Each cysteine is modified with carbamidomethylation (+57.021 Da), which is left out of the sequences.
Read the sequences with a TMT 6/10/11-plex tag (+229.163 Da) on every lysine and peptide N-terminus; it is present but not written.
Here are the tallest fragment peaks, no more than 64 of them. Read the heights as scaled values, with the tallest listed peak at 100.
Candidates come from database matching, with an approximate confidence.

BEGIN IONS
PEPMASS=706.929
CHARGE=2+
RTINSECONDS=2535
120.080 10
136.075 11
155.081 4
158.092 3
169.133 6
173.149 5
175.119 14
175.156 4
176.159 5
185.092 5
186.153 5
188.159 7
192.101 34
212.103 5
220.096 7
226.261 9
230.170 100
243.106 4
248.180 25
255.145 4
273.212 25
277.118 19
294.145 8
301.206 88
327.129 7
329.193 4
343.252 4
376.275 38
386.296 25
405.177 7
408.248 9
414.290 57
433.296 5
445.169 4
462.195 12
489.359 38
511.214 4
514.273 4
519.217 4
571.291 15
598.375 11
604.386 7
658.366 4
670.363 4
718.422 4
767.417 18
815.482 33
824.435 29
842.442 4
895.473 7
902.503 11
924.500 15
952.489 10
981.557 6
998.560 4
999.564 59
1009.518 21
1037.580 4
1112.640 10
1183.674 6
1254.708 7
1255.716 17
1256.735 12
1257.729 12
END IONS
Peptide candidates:
1) ALPSPNDLK (confidence 99%)
Modified residues: only the fixed ones; Species: Homo sapiens; Observed mass: 1411.843 Da; Order not fixed by the main ion series: P3-S4
Peaks accounted for:
mz,ion
376.275,y1+
489.359,y2+
604.386,y3+
718.422,y4+
815.482,y5+
408.248,y5++
999.564,y7+
1112.640,y8+
301.206,b1+
414.290,b2+
598.375,b4+
924.500,b7+
1037.580,b8+
981.557,y7-H2O+
273.212,a1+
386.296,a2+
185.092,int PS
212.103,int PN
327.129,int PND
511.214,int PSPND
230.170,whole tag

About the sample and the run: This sample is of Homo sapiens origin. Sample details: strain: SaOS-2; material: osteosarcoma cells; tmt mix: MST4 overexpression and empty vector control, three replicates each. The digest was prepared with trypsin. Precursors were fragmented using HCD; instrument: Orbitrap Fusion.